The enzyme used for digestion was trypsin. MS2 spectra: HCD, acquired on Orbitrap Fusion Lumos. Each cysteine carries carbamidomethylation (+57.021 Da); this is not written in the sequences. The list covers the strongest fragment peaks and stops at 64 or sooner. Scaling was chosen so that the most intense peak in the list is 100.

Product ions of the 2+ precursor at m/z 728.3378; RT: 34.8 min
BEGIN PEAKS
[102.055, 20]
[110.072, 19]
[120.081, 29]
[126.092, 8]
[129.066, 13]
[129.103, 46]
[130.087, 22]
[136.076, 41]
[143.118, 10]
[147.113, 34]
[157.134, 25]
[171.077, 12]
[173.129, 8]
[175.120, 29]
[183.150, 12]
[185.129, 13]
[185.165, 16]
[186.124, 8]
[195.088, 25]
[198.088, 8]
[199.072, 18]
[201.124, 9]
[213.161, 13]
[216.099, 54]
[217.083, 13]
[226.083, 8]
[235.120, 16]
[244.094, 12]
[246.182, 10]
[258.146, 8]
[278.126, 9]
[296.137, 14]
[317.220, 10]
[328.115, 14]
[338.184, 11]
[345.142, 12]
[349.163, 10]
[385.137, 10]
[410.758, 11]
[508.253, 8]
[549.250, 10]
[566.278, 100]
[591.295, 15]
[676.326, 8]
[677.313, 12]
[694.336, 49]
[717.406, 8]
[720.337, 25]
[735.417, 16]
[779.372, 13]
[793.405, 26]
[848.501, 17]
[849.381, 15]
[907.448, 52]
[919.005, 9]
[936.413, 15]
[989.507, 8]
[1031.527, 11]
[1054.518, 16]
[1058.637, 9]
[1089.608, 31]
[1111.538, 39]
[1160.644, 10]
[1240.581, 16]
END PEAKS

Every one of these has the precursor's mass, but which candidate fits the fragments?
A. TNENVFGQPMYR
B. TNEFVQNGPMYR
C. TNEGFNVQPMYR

C fits best. b and y ion matches: 8 for A, 7 for B and 11 for C.

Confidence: 99%
Explained peaks:
175.120,y1
338.184,y2
566.278,y4
694.336,y5
793.405,y6
907.448,y7
1054.518,y8
1111.538,y9
1240.581,y10
216.099,b2
345.142,b3
549.250,y4-NH3
677.313,y5-NH3
198.088,b2-H2O
199.072,b2-NH3
328.115,b3-NH3
385.137,b4-NH3
226.083,internal NE-H2O
244.094,internal NE
102.055,imm. E
120.081,imm. F
136.076,imm. Y